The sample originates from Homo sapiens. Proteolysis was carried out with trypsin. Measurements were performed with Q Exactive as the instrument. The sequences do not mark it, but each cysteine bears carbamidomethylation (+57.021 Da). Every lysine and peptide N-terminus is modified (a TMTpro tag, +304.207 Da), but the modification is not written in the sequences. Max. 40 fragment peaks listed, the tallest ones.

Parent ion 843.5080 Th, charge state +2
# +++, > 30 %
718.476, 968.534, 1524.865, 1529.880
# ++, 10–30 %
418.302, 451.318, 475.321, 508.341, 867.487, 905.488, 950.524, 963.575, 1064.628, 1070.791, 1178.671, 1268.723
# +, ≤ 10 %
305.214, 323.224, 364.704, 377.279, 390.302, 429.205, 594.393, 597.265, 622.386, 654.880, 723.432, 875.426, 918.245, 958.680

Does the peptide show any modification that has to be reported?
Modifications to report: none.

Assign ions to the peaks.
718.476 -> y4+, 968.534 -> b7+, 418.302 -> b1+, 508.341 -> y2+, 1178.671 -> b9+, 1064.628 -> y8+, 1268.723 -> y10+, 950.524 -> b7-H2O+, 867.487 -> b6+, 451.318 -> y1+, 475.321 -> b2+, 963.575 -> y7+, 305.214 -> intact tag, 622.386 -> b3+, 390.302 -> a1+, 723.432 -> b4+, 594.393 -> a3+

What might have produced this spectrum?
LGFTGSTPIGK (prob. 99%)

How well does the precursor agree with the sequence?
Theory gives m/z 843.5077; the error is then +0.3 ppm.

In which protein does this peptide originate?
Mitochondrial 10-formyltetrahydrofolate dehydrogenase (ALDH1L2, Q3SY69), residues 667 to 677.